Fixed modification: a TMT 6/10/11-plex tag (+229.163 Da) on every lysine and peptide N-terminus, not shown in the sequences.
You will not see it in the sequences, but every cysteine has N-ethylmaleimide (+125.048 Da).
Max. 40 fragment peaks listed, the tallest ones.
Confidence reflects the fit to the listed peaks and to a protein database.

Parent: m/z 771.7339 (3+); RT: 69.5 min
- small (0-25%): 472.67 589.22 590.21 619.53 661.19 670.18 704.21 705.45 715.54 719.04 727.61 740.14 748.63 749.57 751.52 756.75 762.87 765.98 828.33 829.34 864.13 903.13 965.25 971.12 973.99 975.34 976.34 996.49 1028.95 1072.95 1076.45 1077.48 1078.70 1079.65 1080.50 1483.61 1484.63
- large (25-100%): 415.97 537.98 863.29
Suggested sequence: KGADIMYTGTLDCWR, confident
Mods: only the fixed ones | Molecular formula: C97[13C]8H163N23[15N]2O29S2 | Theoretical neutral mass: 2312.1699 Da | Bond coverage: 7 of 14 | Species: Mus musculus | Precursor neutral mass: 2312.180 Da
Fragment assignments:
589.22 y3
704.21 y4
975.34 y7
1076.45 y8
1483.61 y11
715.54 b3
415.97 b4 2+
537.98 b6 2+
619.53 b7 2+
670.18 b8 2+
863.29 b12 2+
765.98 parent-H2O 3+
590.21 y3 isotope

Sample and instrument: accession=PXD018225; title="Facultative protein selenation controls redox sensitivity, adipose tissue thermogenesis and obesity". The analysed material came from Mus musculus. Cleavage enzyme: trypsin. Acquisition details: instrument LTQ Orbitrap Velos, fragmentation CID. Fragments were measured at unit resolution, so match them within 0.5 m/z.